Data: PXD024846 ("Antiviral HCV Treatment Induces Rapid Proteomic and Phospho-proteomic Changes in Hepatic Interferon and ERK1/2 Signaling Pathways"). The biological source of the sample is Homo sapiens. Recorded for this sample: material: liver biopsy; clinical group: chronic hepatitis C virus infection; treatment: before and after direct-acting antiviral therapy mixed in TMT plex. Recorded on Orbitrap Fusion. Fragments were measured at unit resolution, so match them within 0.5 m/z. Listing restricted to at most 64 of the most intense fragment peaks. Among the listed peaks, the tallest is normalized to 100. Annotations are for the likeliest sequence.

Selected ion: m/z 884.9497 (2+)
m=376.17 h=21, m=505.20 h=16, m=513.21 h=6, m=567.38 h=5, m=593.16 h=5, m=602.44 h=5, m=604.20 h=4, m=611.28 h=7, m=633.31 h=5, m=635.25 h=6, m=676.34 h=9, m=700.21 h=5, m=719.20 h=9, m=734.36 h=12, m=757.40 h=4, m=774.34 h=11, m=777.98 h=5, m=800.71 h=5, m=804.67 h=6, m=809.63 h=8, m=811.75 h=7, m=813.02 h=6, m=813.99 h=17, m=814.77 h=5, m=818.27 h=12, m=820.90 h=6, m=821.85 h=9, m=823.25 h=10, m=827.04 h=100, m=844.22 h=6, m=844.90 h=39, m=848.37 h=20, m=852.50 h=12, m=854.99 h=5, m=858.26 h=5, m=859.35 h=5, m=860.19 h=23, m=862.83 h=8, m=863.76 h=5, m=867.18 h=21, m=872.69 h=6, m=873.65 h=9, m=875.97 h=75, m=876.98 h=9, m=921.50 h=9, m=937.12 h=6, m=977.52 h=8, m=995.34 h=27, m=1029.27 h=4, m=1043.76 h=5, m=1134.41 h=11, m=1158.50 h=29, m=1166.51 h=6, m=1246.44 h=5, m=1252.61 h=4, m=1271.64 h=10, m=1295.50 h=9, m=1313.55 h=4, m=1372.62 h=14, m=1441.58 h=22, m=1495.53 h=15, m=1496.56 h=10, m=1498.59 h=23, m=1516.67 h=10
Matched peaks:
- y1 +K[TMT6plex], 376.17
- y2 +E, 505.20
- y3 +Q, 633.31
- y4 +T, 734.36
- y5 +N, 848.37
- y6 +F, 995.34
- y7 +Y, 1158.50
- y8 +L, 1271.64
- y9 +T, 1372.62
- b3 +[TMT6plex]-S[Phospho]TL, 611.28
- b4 +Y, 774.34
- y6-H2O, 977.52
- b3-H3PO4, 513.21
- b3-H2O, 593.16
- b4-H3PO4, 676.34
- b5-H3PO4, 823.25
- b8-H3PO4, 1166.51
- b8-H2O, 1246.44
- b9-H3PO4, 1295.50
- prec-H2O 2+, 875.97
Putative peptide: [TMT6plex]-S[Phospho]TLYFNTQEK[TMT6plex]
Match probability: 0.95
Molecular formula: C71[13C]8H124N15[15N]2O26P | Precursor error: -0.1 ppm | Matched intensity: 38% | Bonds covered: 9 of 9 | Protein: GPI alpha-1,2-mannosyltransferase 3 (PIGB, Q92521) | Neutral mass: 1767.885 Da | Stretches of unproven order: none